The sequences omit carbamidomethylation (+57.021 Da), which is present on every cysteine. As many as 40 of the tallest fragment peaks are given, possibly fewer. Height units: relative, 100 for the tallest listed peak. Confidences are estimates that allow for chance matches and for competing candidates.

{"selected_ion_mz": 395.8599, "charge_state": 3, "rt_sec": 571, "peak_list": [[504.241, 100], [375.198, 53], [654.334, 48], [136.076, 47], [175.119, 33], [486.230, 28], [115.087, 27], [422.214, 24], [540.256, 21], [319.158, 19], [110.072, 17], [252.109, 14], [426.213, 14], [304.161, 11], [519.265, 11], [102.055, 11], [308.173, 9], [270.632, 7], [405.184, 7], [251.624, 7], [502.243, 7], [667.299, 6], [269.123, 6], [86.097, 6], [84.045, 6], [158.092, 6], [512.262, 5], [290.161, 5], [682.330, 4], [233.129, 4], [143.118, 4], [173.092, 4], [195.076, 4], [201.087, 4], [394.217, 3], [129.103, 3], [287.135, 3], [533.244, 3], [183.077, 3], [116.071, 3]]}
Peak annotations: 175.119 [y1 +R], 304.161 [y2 +E], 375.198 [y3 +A], 504.241 [y4 +E], 667.299 [y5 +Y], 308.173 [b3 +GLH], 422.214 [b4 +N], 519.265 [b5 +P], 682.330 [b6 +Y], 158.092 [y1-NH3], 287.135 [y2-NH3], 486.230 [y4-H2O], 290.161 [b3-H2O], 405.184 [b4-NH3], 502.243 [b5-NH3], 251.624 [b5-NH3 2+], 143.118 [a2], 394.217 [a4], 654.334 [a6], 173.092 [internal EA-CO], 183.077 [internal EA-H2O], 201.087 [internal EA], 252.109 [internal HN], 84.045 [imm E-H2O], 86.097 [imm L/I], 102.055 [imm E], 110.072 [imm H], 136.076 [imm Y]
First choice: GLHNPYEAER
Conf.: very strong
Modifications: none
Formula: C51H76N16O17
Precursor error: +0.4 ppm
Bonds covered: 7 of 9
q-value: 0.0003
Protein: Multicopper oxidase (SMACR_03042, A0A8S8ZTW7)
Residues: 404-413
Species: Sordaria macrospora
Observed mass: 1184.558 Da
Stretches of unproven order: G1-H3

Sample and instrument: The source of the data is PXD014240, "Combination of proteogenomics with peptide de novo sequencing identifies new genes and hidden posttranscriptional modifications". The sample is from Sordaria macrospora. Sample conditions: strain: R19027 (wild type); genotype: wild type; genome: PRJNA391581; material: mycelium; time: 7 days; medium: BMM liquid medium; method: trypsin digestion, pH 8. Protein cleavage by trypsin.